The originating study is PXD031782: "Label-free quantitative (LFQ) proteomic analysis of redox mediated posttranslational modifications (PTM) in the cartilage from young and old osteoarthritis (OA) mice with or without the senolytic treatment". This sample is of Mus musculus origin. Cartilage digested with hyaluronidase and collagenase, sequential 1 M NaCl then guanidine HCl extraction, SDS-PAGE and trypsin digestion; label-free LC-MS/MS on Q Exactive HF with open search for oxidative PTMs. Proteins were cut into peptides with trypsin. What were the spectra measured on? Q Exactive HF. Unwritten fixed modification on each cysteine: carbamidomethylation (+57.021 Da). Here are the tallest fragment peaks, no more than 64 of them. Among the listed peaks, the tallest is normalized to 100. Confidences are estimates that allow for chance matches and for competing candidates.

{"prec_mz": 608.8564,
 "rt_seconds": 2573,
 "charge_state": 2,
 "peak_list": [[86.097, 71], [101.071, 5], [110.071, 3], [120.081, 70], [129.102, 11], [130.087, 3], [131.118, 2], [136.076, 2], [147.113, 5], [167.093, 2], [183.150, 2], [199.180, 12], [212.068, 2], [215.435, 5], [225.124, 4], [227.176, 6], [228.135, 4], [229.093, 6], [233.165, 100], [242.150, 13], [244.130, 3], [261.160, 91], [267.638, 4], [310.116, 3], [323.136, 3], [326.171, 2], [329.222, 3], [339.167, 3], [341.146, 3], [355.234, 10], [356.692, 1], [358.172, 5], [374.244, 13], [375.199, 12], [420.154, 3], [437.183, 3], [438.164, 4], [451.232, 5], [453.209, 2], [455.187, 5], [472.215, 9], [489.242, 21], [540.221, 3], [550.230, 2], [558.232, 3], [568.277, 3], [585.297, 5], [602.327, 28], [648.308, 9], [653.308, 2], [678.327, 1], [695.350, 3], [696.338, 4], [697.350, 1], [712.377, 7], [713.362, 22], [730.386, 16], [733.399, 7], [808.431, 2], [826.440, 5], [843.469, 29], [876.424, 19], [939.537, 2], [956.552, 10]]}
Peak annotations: y1 at 147.11; y3 at 375.20; y4 at 489.24; y5 at 602.33; y6 at 730.39; y7 at 843.47; b2 at 261.16; b3 at 374.24; b8 at 956.55; y1-H2O at 129.10; y1-NH3 at 130.09; y2-NH3 at 244.13; y3-NH3 at 358.17; y4-NH3 at 472.22; y5-NH3 at 585.30; y6-NH3 at 713.36; y7-NH3 at 826.44; b8-NH3 at 939.54; a2 at 233.17; internal IL-CO at 199.18; internal IL at 227.18; internal LN at 228.14; internal NN at 229.09; internal LQ at 242.15; internal ILQ at 355.23; immonium L/I at 86.10; immonium Q at 101.07; immonium F at 120.08
Match: LFILQLNNNK
How sure: near certain, 99%
Modifications: none | Molecular formula: C56H93N15O15 | Monoisotopic mass: 1215.6976 Da | Precursor mass error: +0.6 ppm | Intensity explained: 82% | Bonds covered: 8 of 9 | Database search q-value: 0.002 | From protein: Chondroadherin (Chad, O55226) | Neutral mass: 1215.698 Da | Cleavage: one end was not made by the enzyme